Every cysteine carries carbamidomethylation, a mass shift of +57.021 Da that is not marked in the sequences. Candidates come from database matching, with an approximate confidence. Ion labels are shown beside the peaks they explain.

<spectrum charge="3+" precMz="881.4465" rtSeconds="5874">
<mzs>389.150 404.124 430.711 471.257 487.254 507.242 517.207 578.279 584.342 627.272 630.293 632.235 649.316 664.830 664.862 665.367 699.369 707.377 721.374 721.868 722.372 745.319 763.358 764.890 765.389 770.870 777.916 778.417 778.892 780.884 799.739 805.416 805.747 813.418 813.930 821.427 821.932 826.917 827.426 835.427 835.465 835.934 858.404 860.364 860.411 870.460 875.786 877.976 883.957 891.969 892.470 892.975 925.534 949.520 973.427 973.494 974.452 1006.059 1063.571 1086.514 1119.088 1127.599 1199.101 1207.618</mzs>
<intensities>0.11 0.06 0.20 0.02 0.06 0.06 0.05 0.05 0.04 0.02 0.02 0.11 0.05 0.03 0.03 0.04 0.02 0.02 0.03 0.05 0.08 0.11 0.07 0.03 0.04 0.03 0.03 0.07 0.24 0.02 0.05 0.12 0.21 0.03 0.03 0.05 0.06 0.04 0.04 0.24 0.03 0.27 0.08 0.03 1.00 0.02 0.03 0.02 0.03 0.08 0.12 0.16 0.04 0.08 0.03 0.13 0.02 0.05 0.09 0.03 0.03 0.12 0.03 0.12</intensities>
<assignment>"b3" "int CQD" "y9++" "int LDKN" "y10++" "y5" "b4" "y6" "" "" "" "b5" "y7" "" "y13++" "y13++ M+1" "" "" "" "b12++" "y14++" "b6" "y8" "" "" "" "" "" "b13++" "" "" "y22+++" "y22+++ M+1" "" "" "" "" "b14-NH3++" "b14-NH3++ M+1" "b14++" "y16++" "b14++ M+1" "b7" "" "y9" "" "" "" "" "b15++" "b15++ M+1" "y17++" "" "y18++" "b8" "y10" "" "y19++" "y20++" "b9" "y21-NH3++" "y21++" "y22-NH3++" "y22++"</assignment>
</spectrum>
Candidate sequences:
#1 DICQDILDLLDKNLLPNAASGESK | very high, 99%
Modifications: only the fixed ones; Elemental formula: C112H188N30O41S; Monoisotopic mass: 2641.3269 Da; Explained intensity: 85%; Order not shown by the fragments: D1-I2, S20-K24

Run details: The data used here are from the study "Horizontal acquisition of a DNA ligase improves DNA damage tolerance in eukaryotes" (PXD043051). Species: Adineta vaga. Sample conditions: material: whole animal soluble protein extract. For digestion, trypsin was used. Recorded on timsTOF Pro.